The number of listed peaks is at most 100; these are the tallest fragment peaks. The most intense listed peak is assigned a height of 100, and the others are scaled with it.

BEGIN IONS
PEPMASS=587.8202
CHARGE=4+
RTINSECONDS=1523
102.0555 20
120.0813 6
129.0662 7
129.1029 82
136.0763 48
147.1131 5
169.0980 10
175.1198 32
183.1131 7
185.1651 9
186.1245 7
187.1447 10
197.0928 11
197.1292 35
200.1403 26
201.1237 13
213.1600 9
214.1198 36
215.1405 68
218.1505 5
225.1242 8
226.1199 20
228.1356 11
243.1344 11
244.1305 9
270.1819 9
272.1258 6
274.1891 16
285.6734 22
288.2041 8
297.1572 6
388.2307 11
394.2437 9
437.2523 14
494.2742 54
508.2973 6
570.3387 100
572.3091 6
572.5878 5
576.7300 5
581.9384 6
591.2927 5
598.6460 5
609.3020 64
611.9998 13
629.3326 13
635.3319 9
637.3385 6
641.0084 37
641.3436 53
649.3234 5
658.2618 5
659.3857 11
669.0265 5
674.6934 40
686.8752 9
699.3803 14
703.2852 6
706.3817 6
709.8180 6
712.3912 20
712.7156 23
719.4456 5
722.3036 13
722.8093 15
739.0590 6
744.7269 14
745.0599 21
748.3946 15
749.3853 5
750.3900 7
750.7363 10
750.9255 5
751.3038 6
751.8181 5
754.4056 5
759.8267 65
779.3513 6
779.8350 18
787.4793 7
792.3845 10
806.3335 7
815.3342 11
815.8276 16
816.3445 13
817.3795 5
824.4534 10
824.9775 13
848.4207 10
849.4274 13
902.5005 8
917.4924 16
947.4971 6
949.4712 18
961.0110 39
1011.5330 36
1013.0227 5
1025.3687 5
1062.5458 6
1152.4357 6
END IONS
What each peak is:
102.0555  Imm-E
120.0813  Imm-F
129.1029  y1-H2O
147.1131  y1
186.1245  a2
197.0928  b2-NH3
200.1403  y3-NH3^2
214.1198  b2
394.2437  y6^2
508.2973  y8^2
572.3091  b6
611.9998  y15^3
637.3385  y10^2
641.0084  y16^3
641.3436  y16^3 13C
659.3857  y5
674.6934  y17^3
686.8752  y11^2
712.3912  y18^3
750.3900  y19^3
750.9255  y12^2
787.4793  y6
824.4534  y13^2
848.4207  b8
902.5005  y7
917.4924  y15^2
961.0110  y16^2
1011.5330  y17^2
Match: VNLTSGEFKVEELDKNELRK
Match confidence: high, 99%
Lower-ranked matches: none
Formula: C102H170N28O35 | Calculated monoisotopic mass: 2347.2383 Da | Cleavages seen: 15 of 19 | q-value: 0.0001 | Measured neutral mass: 2347.252 Da | Order not shown by the fragments: N16-R19

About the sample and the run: Biological source: Desulfofundulus sp. TPOSR. Sample details: strain: TPOSR (DSM 110707); genome: GCF_011393055.1; material: cells; treatment: lactate (20 mM) as electron donor; time: mid-exponential phase. Proteins were cut into peptides with trypsin. These are HCD spectra acquired on Orbitrap Exploris 480.